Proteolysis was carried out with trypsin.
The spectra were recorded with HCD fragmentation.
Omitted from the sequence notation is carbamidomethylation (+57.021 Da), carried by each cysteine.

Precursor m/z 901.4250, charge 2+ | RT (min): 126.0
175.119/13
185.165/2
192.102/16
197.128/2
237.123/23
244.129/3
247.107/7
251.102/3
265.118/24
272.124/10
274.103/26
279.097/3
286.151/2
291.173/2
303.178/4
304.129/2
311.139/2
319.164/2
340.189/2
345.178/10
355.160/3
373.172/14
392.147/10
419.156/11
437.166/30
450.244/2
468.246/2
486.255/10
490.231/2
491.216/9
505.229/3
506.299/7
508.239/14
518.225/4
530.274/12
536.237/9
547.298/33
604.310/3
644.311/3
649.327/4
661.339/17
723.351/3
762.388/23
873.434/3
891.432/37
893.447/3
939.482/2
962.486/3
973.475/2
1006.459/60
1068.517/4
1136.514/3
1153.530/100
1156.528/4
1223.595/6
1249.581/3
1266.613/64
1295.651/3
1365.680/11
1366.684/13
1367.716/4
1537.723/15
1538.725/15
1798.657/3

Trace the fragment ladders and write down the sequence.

The precursor ion (m/z 901.4250, charge 2+) has a neutral mass of 1800.835 Da.

Stepping through the y ions from the C-terminus, beginning from water plus a proton (19.018):
y1 175.119: +156.101 = R
y2 303.178: +128.059 = Q
y3 450.244: +147.066 = F
y4 547.298: +97.054 = P
y5 661.339: +114.041 = N
y6 762.388: +101.049 = T
y7 891.432: +129.044 = E
y8 1006.459: +115.027 = D
y9 1153.530: +147.071 = F
y10 1266.613: +113.083 = L/I
y11 1365.680: +99.067 = V
y13 1537.723: +172.043 = a gap (could be D + G, in either order)
Last y ion to whole peptide (MH+): 264.12 = a gap (could be T + Y, in either order)

In the b series, reading runs from the N-terminus and begins at a proton (1.007):
b2 265.118: +264.111 = a gap (could be T + Y, in either order)
b4 437.166: +172.048 = a gap (could be D + G, in either order)
b5 536.237: +99.071 = V

Partial sequence: (264.111 Da)(172.048 Da)VLFDETNPFQR. I and L are not distinguished.

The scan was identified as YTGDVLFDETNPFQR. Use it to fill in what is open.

264.111 Da is YT, whose residues add up to 264.111.
172.048 Da is GD, whose residues add up to 172.048.
The whole peptide comes to 1800.832 Da, against 1800.835 measured.

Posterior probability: 99%
Peak assignments:
- 175.119: y1
- 237.123: a2
- 247.107: b2-H2O
- 265.118: b2
- 272.124: int(GDV)
- 274.103: int(TGD)
- 286.151: y2-NH3
- 303.178: y2
- 304.129: b3-H2O
- 373.172: int(TGDV)
- 392.147: int(FDE)
- 419.156: b4-H2O
- 437.166: b4
- 450.244: y3
- 505.229: int(LFDE)
- 508.239: a5
- 518.225: b5-H2O
- 530.274: y4-NH3
- 536.237: b5
- 547.298: y4
- 644.311: y5-NH3
- 661.339: y5
- 762.388: y6
- 891.432: y7
- 1006.459: y8
- 1153.530: y9
- 1249.581: y10-NH3
- 1266.613: y10
- 1365.680: y11
- 1366.684: y11 M+1
- 1537.723: y13
- 1538.725: y13 M+1